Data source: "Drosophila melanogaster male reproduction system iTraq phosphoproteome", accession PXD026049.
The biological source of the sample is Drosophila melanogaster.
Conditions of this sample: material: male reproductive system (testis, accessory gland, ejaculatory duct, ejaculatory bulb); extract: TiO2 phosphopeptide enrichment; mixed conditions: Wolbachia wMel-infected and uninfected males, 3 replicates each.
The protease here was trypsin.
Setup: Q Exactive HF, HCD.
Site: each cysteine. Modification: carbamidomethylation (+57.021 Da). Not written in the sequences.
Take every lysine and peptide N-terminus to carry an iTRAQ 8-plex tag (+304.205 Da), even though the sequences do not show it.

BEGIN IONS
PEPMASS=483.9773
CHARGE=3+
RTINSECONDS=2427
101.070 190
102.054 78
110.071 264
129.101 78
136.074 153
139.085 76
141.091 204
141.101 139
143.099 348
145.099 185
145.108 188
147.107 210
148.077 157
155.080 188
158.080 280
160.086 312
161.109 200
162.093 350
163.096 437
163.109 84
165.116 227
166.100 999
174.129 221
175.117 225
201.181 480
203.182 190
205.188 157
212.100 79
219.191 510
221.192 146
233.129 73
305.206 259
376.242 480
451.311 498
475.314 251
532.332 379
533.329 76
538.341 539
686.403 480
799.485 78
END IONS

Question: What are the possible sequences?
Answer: AVGPGLISK, probability 0.99

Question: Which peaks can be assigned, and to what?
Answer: int GPG = 212.100; whole tag = 305.206; b1 = 376.242; y1 = 451.311; b2 = 475.314; b3 = 532.332; y2 = 538.341; b5 = 686.403; b6 = 799.485